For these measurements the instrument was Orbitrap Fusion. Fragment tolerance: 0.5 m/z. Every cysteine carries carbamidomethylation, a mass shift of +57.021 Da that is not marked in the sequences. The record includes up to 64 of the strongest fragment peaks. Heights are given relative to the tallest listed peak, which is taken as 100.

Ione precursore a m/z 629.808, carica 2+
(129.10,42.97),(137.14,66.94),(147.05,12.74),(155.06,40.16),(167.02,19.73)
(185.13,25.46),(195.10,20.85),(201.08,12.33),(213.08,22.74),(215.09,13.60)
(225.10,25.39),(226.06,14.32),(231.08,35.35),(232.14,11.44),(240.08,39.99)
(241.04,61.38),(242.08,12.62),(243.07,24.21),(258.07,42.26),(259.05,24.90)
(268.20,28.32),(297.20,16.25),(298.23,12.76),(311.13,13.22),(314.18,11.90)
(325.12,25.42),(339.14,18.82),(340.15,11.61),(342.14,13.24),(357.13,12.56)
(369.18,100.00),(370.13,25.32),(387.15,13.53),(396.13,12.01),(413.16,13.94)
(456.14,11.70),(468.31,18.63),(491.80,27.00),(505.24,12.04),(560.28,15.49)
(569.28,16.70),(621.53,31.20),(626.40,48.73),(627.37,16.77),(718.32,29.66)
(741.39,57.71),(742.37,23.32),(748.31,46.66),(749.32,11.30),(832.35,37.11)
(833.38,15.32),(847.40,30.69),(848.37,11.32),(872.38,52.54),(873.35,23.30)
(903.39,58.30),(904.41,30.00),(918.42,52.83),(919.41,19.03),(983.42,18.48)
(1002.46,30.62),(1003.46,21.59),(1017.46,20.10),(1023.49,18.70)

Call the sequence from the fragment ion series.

The precursor at m/z 629.808, charge 2+, has a neutral mass of 1257.601 Da.

Series: y; read from: C-terminus; start: water plus a proton (19.018):
y 155.06: +136.04 = a gap that this step does not resolve
y 268.20: +113.14 = L/I
y 369.18: +100.98 = T
y 468.31: +99.13 = V
y 569.28: +100.97 = T
y 626.40: +57.12 = G
y 741.39: +114.99 = D
y 872.38: +130.99 = M
From the end of the y ladder to the whole peptide (MH+): 386.23 = a gap that this step does not resolve

Starting from a proton (1.007), the b series reads from the N-terminus:
b2 259.05: +258.04 = maybe E + E
b3 387.15: +128.10 = K/Q

Combined: [258.04 Da](K/Q)MDGTVTL[136.04 Da]. These steps give only the mass of each gap. Mass does not tell L from I, so L stands for either.

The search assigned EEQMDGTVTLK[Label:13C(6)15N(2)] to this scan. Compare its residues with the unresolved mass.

The gap of 258.04 is EE, calculated 258.085.
The gap of 136.04 is K[Label:13C(6)15N(2)], calculated 136.109.
Whole peptide: calculated 1257.600 Da, measured 1257.601.

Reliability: 99%
Annotation: y1-H2O (137.14), y1 (155.06), a2 (231.08), b2-H2O (241.04), b2 (259.05), y2 (268.20), y3 (369.18), b3 (387.15), y4 (468.31), y5 (569.28), y6 (626.40), y6 13C (627.37), y7 (741.39), y7 13C (742.37), y8 (872.38), y8 13C (873.35), y9-NH3 (983.42)